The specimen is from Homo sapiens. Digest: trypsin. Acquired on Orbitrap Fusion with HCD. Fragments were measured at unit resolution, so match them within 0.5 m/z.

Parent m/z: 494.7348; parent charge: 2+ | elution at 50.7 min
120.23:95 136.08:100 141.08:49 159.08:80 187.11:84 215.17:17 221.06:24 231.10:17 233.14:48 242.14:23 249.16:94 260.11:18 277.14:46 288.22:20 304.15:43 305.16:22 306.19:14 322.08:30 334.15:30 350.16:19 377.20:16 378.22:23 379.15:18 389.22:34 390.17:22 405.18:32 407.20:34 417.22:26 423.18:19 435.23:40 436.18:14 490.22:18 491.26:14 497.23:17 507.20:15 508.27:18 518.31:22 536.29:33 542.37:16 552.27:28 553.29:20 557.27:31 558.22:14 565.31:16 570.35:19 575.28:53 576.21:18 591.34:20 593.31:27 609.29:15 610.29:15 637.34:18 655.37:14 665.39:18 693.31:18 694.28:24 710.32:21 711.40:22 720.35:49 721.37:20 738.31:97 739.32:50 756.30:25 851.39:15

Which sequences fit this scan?
GEFTGTYIT [firm, 99%]

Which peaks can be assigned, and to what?
136.08	imm Y
738.31	b7-H2O
187.11	b2
159.08	a2
575.28	b6-H2O
739.32	b7-H2O 13C
233.14	y2
435.23	b4
334.15	b3
593.31	b6
417.22	b4-H2O
756.30	b7
378.22	y3-H2O
576.21	b6-H2O 13C
637.34	y6-H2O
215.17	y2-H2O
497.23	y4
565.31	a6
851.39	b8-H2O
655.37	y6
436.18	b4 13C

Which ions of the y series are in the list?
y2, y4 and y6.

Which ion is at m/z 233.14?
The m/z 233.14 peak is y2, meaning the last 2 residues (IT), charge 1+.

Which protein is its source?
Avidin (AVD, P02701, Gallus gallus), residues 51 to 59.

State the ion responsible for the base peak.
The m/z 136.08 peak is imm Y, meaning the immonium ion of tyrosine.